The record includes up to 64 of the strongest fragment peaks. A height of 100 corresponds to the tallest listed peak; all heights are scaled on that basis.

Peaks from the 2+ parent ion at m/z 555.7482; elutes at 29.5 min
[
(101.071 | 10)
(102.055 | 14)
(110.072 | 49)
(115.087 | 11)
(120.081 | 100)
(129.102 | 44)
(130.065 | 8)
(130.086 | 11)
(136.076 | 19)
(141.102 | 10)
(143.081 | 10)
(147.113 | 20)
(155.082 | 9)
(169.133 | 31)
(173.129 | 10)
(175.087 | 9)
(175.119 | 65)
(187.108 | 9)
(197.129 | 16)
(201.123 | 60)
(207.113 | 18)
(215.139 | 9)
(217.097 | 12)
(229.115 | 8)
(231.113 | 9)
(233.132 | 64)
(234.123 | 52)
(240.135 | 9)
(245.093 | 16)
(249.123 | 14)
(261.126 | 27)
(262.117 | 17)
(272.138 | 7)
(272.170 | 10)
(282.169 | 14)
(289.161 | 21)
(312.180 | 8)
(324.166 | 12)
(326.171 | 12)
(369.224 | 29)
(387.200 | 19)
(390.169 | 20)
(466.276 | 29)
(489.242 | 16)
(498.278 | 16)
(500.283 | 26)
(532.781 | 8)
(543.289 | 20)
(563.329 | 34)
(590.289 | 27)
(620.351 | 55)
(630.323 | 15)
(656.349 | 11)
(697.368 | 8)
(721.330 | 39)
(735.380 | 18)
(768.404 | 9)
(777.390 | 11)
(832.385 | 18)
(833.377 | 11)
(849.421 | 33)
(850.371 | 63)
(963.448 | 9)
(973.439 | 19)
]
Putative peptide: M[+15.9949]LEMTAENR
How sure: confident, 99%
Formula: C43H75N13O17S2
Matched intensity: 28%
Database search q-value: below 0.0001
Source protein: Protein panoramix (Panx, Q9W2H9)
Location: 194-202
Residues whose order the peaks leave open: A6-E7
Peaks accounted for:
ion	m/z
imm. E	102.055
y1	175.119
b2-CH4SO	197.129
a2	233.132
b2	261.126
y2-NH3	272.138
y2	289.161
b3-CH4SO	326.171
b3	390.169
y4	489.242
y5	590.289
y6	721.330
y7	850.371
y8	963.448

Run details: In terms of species, the sample is from Drosophila melanogaster. The protease used was trypsin. Fragment spectra were generated by HCD and measured on Q Exactive.